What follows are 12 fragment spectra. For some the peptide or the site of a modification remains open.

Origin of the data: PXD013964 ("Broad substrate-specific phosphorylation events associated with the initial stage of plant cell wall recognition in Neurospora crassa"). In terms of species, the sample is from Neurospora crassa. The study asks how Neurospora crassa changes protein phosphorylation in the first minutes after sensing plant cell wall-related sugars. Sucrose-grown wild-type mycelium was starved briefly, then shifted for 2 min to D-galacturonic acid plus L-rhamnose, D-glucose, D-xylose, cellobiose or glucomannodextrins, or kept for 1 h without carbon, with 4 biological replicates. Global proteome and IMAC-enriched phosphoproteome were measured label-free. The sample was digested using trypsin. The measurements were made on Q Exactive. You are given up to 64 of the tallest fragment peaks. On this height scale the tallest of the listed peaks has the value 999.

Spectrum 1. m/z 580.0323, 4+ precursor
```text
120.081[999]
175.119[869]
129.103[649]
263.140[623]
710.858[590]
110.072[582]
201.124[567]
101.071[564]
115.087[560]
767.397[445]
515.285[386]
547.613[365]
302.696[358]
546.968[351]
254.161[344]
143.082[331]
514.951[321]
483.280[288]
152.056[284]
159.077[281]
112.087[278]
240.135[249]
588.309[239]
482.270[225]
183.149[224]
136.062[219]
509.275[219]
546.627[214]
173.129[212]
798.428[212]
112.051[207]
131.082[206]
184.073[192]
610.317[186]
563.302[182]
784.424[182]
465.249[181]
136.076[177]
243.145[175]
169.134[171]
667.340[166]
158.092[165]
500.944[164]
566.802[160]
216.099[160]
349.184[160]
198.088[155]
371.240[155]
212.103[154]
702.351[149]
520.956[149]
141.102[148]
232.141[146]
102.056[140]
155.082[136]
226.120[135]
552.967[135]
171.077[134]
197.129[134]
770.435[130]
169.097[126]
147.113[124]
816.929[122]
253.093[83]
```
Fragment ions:
- 175.119: y1
- 232.141: y2
- 143.082: b2
- 158.092: y1-NH3
- 566.802: y10-H3PO4++
- 610.317: y11-H3PO4++
- 667.340: y12-H3PO4++
- 710.858: y13-H3PO4++
- 767.397: y14-H3PO4++
- 816.929: y15-H3PO4++
- 115.087: a2
- 243.145: a3
- 198.088: internal SAG-H2O
- 216.099: internal SAG
- 101.071: imm Q
- 110.072: imm H
- 112.087: imm R-NH3
Proposed sequence: AAQSAGTVLSNSPIRHDS(+79.97)VNGR
Assignment confidence: 65%
Other candidates: AAQSAGTVLSNS(+79.97)PIRHDSVNGR, probability 25%; something unlisted, probability 10%

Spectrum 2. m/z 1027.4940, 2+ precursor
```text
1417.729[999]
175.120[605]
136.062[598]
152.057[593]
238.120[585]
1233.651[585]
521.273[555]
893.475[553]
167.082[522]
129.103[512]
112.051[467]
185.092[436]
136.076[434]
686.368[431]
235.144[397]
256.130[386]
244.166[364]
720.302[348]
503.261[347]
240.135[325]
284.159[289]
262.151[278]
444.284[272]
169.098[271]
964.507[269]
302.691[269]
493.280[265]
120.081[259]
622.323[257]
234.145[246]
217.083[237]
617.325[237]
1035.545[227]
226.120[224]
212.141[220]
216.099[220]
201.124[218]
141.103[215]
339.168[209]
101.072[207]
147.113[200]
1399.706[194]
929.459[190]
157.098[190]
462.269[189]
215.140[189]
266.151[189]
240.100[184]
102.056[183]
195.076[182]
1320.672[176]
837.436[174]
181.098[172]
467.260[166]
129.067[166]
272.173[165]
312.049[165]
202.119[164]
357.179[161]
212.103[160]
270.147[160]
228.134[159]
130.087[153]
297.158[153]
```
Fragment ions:
- 175.120: y1
- 262.151: y2
- 462.269: y4
- 893.475: y9
- 964.507: y10
- 1035.545: y11
- 1233.651: y13
- 617.325: y13++
- 1320.672: y14
- 1417.729: y15
- 1399.706: y15-H2O
- 284.159: b3-H3PO4
- 238.120: internal PSA-H2O
- 256.130: internal PSA
- 270.147: internal PTA
- 357.179: internal SPTA
Proposed sequence: TS(+79.97)LPSAPSPTAAGTSSVSLSR
Assignment confidence: 55%
Other candidates: TSLPS(+79.97)APSPTAAGTSSVSLSR, probability 25%; T(+79.97)SLPSAPSPTAAGTSSVSLSR, probability 20%

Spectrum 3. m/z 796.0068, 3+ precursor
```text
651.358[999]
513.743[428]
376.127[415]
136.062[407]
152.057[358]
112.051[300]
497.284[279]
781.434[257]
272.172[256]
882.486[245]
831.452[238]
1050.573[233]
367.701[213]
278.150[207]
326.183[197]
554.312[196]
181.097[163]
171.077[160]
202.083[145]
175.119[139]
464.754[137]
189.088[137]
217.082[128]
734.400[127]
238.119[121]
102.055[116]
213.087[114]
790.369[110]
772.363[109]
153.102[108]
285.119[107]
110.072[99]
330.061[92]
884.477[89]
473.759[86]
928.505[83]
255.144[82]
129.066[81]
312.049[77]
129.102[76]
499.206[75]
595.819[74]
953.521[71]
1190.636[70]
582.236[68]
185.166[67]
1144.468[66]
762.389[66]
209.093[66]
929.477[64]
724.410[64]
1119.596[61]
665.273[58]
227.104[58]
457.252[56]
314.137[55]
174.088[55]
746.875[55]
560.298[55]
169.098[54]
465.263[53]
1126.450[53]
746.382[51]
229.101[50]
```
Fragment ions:
- 175.119: y1
- 272.172: y2
- 457.252: y4
- 651.358: y6
- 326.183: y6++
- 513.743: y9++
- 217.082: b2
- 314.137: b3
- 255.144: y2-NH3
- 734.400: y7-H3PO4
- 367.701: y7-H3PO4++
- 831.452: y8-H3PO4
- 928.505: y9-H3PO4
- 464.754: y9-H3PO4++
- 189.088: a2
- 376.127: internal PPT(+79.97)
- 582.236: internal PDTMH
- 102.055: imm E
- 110.072: imm H
Proposed sequence: TDPDTMHTSSGTEPPT(+79.97)PPNAPR
Assignment confidence: 90%

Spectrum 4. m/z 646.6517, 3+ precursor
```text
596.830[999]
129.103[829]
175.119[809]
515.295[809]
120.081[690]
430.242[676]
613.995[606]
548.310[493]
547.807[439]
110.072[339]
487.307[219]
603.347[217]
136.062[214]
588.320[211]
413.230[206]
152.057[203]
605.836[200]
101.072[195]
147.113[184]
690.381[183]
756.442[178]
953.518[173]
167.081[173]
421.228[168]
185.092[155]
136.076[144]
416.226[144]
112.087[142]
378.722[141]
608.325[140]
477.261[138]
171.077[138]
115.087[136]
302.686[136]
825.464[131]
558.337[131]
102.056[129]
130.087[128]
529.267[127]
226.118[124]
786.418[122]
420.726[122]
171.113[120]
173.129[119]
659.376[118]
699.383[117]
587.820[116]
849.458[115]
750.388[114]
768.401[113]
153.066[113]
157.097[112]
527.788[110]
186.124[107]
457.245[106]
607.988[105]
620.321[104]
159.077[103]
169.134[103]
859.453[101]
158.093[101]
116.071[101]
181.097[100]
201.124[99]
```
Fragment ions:
- 175.119: y1
- 430.242: y4
- 558.337: y5
- 659.376: y6
- 756.442: y7
- 378.722: y7++
- 416.226: b4
- 515.295: b5
- 699.383: b7
- 786.418: b8
- 158.093: y1-NH3
- 825.464: y8-H3PO4
- 413.230: y8-H3PO4++
- 953.518: y10-H3PO4
- 477.261: y10-H3PO4++
- 527.788: y11-H3PO4++
- 768.401: b8-H2O
- 613.995: precursor-H3PO4+++
- 112.087: imm R-NH3
Proposed sequence: RTSAVPSSTGAS(+79.97)PTKPSAR
Assignment confidence: 99%

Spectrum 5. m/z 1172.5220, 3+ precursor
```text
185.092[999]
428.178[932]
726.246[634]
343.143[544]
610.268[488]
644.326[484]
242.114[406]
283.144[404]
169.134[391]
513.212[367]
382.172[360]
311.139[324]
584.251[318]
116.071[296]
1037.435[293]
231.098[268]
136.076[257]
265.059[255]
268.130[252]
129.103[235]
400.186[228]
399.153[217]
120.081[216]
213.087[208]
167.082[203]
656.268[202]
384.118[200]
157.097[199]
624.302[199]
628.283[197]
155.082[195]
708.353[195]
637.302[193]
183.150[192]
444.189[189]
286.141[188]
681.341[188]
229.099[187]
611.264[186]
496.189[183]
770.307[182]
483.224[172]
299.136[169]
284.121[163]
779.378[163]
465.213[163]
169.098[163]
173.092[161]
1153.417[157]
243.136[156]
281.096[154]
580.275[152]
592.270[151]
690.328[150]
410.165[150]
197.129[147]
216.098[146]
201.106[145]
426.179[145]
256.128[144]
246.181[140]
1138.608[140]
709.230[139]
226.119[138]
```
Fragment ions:
- 116.071: y1
- 384.118: y3
- 726.246: y6
- 1153.417: y11
- 311.139: b2
- 382.172: b3
- 483.224: b4
- 185.092: y2-H3PO4
- 265.059: y2-H2O
- 286.141: y3-H3PO4
- 400.186: y4-H3PO4
- 628.283: y6-H3PO4
- 709.230: y6-NH3
- 465.213: b4-H2O
- 637.302: b6-H2O
- 779.378: b8-H2O
- 283.144: a2
- 242.114: internal PSG
- 256.128: internal TGP
- 299.136: internal PSGG
- 343.143: internal PMN
- 428.178: internal PSGGE
- 444.189: internal PMNT
- 120.081: imm F
- 136.076: imm Y
Proposed sequence: YFATTAAAQATGPLMGAATEAGNPVPSGGEPMNTS(+79.97)P
Assignment confidence: 90%

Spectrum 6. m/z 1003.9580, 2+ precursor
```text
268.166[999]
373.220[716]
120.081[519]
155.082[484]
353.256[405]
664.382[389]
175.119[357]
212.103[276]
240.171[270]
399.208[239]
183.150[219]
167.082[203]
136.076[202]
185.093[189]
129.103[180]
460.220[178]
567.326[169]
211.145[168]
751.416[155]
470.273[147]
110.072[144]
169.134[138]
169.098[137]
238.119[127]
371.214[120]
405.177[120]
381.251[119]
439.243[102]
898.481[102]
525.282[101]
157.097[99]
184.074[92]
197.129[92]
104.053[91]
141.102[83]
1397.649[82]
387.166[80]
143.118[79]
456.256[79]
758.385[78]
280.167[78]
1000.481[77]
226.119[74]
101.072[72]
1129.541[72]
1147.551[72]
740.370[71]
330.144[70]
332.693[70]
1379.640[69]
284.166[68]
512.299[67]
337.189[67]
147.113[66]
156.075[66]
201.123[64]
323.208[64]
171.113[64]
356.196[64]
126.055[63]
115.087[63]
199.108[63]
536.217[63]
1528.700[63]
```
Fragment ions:
- 175.119: y1
- 373.220: y3
- 211.145: b2
- 268.166: b3
- 381.251: b4
- 356.196: y3-NH3
- 456.256: y4-H3PO4
- 758.385: y8-H3PO4
- 1000.481: y10-H3PO4
- 1147.551: y11-H3PO4
- 1397.649: y13-H3PO4
- 1528.700: y14-H3PO4
- 183.150: a2
- 240.171: a3
- 353.256: a4
- 143.118: internal GI-CO
- 155.082: internal PG
- 171.113: internal GI
- 199.108: internal PT
- 330.144: internal NQS
- 387.166: internal NQSG
- 399.208: internal PGIM
- 101.072: imm Q
- 104.053: imm M
- 120.081: imm F
- 136.076: imm Y
Proposed sequence: LPGIMSYFNQSGAST(+79.97)PTR
Assignment confidence: 80%
Other candidates: LPGIMSYFNQS(+79.97)GASTPTR, probability 15%; LPGIMSYFNQSGAS(+79.97)TPTR, probability 5%

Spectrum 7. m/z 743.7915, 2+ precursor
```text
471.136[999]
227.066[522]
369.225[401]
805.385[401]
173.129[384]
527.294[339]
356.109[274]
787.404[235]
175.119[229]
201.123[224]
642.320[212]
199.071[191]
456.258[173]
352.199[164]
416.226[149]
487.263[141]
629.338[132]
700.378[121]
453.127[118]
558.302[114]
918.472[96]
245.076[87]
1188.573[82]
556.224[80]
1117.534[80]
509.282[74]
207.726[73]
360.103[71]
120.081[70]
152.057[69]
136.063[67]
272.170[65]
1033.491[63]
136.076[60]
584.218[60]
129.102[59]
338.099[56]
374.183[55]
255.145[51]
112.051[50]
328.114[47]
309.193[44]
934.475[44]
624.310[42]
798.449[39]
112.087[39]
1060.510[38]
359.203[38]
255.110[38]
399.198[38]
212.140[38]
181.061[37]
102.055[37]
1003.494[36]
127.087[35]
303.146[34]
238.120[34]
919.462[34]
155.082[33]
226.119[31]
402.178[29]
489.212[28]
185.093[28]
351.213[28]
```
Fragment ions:
- 175.119: y1
- 272.170: y2
- 369.225: y3
- 456.258: y4
- 527.294: y5
- 642.320: y6
- 805.385: y7
- 918.472: y8
- 1033.491: y9
- 255.145: y2-NH3
- 351.213: y3-H2O
- 352.199: y3-NH3
- 509.282: y5-H2O
- 624.310: y6-H2O
- 227.066: b2-H3PO4
- 356.109: b3-H3PO4
- 471.136: b4-H3PO4
- 584.218: b5-H3PO4
- 185.093: internal SP
- 245.076: internal DE
- 360.103: internal DED
- 102.055: imm E
- 112.087: imm R-NH3
- 136.076: imm Y
Proposed sequence: (+42.01)-S(+79.97)DEDIYDASPPR
Assignment confidence: 99%

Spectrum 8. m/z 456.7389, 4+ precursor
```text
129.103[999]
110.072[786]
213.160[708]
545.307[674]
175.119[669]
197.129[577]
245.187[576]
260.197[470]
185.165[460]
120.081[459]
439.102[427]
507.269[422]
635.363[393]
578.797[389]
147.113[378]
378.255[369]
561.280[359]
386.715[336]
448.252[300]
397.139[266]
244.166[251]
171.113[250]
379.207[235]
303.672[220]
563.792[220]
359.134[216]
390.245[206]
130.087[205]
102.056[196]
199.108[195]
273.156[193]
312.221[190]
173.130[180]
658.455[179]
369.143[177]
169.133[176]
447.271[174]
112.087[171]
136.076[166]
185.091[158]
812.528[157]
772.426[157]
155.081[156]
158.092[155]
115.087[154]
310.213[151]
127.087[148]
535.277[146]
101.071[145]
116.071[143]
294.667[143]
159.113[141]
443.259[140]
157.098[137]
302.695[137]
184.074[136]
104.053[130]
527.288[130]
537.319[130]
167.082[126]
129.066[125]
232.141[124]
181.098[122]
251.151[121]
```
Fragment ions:
- 175.119: y1
- 448.252: y4
- 545.307: y5
- 273.156: y5++
- 158.092: y1-NH3
- 527.288: y5-H2O
- 112.087: imm R-NH3
Proposed sequence: KRLS(+79.97)LASSTGPTPTTAR
Assignment confidence: 20%
Other candidates: KRLSLAS(+79.97)STGPTPTTAR, probability 15%; KRLSLASSTGPT(+79.97)PTTAR, probability 10%; KRLSLASS(+79.97)TGPTPTTAR, probability 10%; something unlisted, probability 45%

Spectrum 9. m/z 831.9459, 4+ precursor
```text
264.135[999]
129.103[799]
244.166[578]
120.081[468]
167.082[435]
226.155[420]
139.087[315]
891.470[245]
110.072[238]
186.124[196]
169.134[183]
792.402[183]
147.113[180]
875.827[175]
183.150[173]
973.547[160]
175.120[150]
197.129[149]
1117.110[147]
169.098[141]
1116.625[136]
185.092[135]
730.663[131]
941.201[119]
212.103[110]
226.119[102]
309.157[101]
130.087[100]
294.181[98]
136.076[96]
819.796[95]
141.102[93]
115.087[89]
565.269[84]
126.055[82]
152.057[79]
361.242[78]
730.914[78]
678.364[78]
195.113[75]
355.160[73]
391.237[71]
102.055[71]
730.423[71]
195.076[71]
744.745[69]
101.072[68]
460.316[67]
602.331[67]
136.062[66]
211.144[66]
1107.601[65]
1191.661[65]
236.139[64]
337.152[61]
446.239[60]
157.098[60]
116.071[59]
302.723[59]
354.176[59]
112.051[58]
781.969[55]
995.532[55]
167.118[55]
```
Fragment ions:
- 147.113: y1
- 244.166: y2
- 781.969: y15++
- 1116.625: y21++
- 744.745: y21+++
- 819.796: y23+++
- 875.827: y25+++
- 941.201: y27+++
- 973.547: y28+++
- 129.103: y1-H2O
- 130.087: y1-NH3
- 226.155: y2-H2O
- 995.532: y19-NH3++
- 1107.601: y21-H2O++
- 212.103: b3-H3PO4
- 309.157: b4-H3PO4
- 602.331: b7-H3PO4
- 115.087: a2
- 294.181: internal PPV
- 354.176: internal PQQ
- 391.237: internal PPPV
- 101.072: imm Q
Proposed sequence: AAS(+79.97)PPPVPAPKPQQSNDVAVPRPSTVNLGKPK
Assignment confidence: 85%
Other candidates: something unlisted, probability 15%

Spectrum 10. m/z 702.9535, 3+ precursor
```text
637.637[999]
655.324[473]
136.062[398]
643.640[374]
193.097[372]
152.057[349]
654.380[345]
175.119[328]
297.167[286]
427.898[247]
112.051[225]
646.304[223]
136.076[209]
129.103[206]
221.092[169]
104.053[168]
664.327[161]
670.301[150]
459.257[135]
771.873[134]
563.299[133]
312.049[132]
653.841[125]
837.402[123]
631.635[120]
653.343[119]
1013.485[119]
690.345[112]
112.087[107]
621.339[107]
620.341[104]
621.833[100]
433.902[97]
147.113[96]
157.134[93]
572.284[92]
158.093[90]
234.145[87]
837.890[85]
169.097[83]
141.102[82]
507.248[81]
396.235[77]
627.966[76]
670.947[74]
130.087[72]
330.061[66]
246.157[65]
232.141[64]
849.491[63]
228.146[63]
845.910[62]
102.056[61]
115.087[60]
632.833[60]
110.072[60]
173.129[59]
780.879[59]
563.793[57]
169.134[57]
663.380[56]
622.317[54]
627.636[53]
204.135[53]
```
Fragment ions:
- 175.119: y1
- 246.157: y2
- 507.248: y5
- 620.341: y6
- 221.092: b2
- 158.093: y1-NH3
- 228.146: y2-H2O
- 193.097: a2
- 670.301: precursor-H3PO4+++
- 104.053: imm M
- 112.087: imm R-NH3
- 136.076: imm Y
Proposed sequence: GYMYDRPGS(+79.97)RGS(+79.97)ISSSAR
Assignment confidence: 40%
Other candidates: GYMY(+79.97)DRPGS(+79.97)RGSISSSAR, probability 20%; GYMY(+79.97)DRPGSRGS(+79.97)ISSSAR, probability 15%; something unlisted, probability 25%

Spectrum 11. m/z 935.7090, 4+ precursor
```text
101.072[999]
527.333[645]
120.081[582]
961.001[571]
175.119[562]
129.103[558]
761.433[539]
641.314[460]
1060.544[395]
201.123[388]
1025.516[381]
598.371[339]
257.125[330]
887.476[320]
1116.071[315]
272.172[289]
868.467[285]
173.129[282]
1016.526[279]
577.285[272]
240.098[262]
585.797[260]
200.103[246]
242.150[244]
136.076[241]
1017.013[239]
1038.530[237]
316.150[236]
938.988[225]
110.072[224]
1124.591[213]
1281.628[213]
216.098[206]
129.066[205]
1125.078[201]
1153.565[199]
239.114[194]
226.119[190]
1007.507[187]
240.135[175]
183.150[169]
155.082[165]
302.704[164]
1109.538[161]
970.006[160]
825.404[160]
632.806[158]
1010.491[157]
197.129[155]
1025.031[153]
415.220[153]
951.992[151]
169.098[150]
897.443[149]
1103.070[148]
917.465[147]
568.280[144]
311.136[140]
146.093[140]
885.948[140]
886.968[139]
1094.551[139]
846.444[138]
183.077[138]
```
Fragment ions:
- 175.119: y1
- 527.333: y5
- 598.371: y6
- 761.433: y7
- 917.465: y16++
- 1109.538: y20++
- 201.123: b2
- 897.443: b8
- 1025.516: b9
- 1153.565: b10
- 577.285: b10++
- 1281.628: b11
- 641.314: b11++
- 868.467: y16-H3PO4++
- 961.001: y18-H3PO4++
- 1025.031: y19-H3PO4++
- 1060.544: y20-H3PO4++
- 1124.591: y21-H3PO4++
- 1007.507: b9-H2O
- 568.280: b10-H2O++
- 632.806: b11-NH3++
- 173.129: a2
- 169.098: internal AP
- 200.103: internal QA
- 216.098: internal SQ
- 239.114: internal TH
- 242.150: internal QI
- 257.125: internal QQ
- 101.072: imm Q
- 110.072: imm H
- 136.076: imm Y
Proposed sequence: LSQQTTHTQQQIQAQGQSYSRPTS(+79.97)TLYAPIAAR
Assignment confidence: 25%
Other candidates: LSQQTTHTQQQIQAQGQSYSRPTST(+79.97)LYAPIAAR, probability 25%; LSQQTTHTQQQIQAQGQSYS(+79.97)RPTSTLYAPIAAR, probability 15%; LSQQTTHTQQQIQAQGQS(+79.97)YSRPTSTLYAPIAAR, probability 15%; something unlisted, probability 20%

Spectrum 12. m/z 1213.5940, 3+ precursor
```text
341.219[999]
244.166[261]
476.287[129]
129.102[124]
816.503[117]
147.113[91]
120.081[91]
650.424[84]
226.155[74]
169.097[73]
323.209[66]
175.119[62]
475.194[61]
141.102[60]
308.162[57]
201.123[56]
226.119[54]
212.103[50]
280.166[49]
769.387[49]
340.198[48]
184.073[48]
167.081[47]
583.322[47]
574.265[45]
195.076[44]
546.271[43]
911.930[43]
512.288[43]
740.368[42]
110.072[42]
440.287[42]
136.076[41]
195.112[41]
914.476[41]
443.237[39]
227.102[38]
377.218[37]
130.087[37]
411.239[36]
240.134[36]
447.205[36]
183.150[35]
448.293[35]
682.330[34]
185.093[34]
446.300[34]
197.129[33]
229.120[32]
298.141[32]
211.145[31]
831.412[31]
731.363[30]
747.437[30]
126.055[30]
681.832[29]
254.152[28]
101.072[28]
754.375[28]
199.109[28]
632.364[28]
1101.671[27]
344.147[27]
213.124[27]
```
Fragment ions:
- 147.113: y1
- 244.166: y2
- 341.219: y3
- 440.287: y4
- 650.424: y6
- 914.476: y8
- 169.097: b2
- 411.239: b4
- 831.412: b8
- 740.368: b14++
- 911.930: b17++
- 129.102: y1-H2O
- 130.087: y1-NH3
- 226.155: y2-H2O
- 323.209: y3-H2O
- 816.503: y8-H3PO4
- 1101.671: y11-H3PO4
- 681.832: b13-H2O++
- 731.363: b14-H2O++
- 141.102: a2
- 183.150: internal LP-CO
- 195.112: internal PP
- 197.129: internal VP
- 199.109: internal PE-CO
- 201.123: internal TV
- 211.145: internal LP
- 212.103: internal PN
- 227.102: internal PE
- 229.120: internal ID
- 340.198: internal PNK
- 344.147: internal VED
- 475.194: internal LPS(+79.97)P
- 574.265: internal PS(+79.97)PIV
- 110.072: imm H
- 136.076: imm Y
- 682.330: b13-H2O++ iso1
Proposed sequence: APNKPEGHYGIDTVVEDMNATSIATLPS(+79.97)PIVPPK
Assignment confidence: 90%